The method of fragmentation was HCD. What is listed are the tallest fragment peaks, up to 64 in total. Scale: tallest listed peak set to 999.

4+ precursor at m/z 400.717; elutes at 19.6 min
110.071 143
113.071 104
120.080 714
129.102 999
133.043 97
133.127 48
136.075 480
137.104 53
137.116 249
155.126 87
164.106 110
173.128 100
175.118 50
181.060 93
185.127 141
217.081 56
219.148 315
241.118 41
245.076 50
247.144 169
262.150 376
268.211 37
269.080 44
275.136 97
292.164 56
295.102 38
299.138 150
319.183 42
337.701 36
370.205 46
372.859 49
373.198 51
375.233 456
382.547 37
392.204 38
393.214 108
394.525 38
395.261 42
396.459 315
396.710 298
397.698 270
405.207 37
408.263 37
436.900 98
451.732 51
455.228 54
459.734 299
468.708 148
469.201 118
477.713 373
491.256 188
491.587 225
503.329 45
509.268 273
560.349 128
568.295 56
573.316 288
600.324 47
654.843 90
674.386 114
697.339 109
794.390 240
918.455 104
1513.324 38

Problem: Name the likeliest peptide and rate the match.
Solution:
* KYYKVDENGKISR - 99%

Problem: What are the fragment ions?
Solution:
m/z 136.075: imm. Y
m/z 175.118: y(1)
m/z 262.150: y(2)
m/z 275.136: b(2)-NH3
m/z 292.164: b(2)
m/z 337.701: y(6)^2
m/z 375.233: y(3)
m/z 382.547: y(10)^3
m/z 393.214: y(7)-H2O^2
m/z 396.459: p-NH3^4
m/z 396.710: p-NH3^4+i
m/z 436.900: y(11)^3
m/z 455.228: b(3)
m/z 459.734: y(8)^2
m/z 491.256: y(12)^3
m/z 491.587: y(12)^3+i
m/z 503.329: y(4)
m/z 509.268: y(9)^2
m/z 560.349: y(5)
m/z 573.316: y(10)^2
m/z 654.843: y(11)^2
m/z 674.386: y(6)
m/z 918.455: y(8)

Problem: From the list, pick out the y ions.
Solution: y1, y2, y3, y4, y5, y6, y8, y9, y10, y11 and y12.

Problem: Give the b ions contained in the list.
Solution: b2 and b3.

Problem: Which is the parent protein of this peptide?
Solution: Ubiquitin-ribosomal protein eS31 fusion protein (RPS27A, P62979), residues 104 to 116.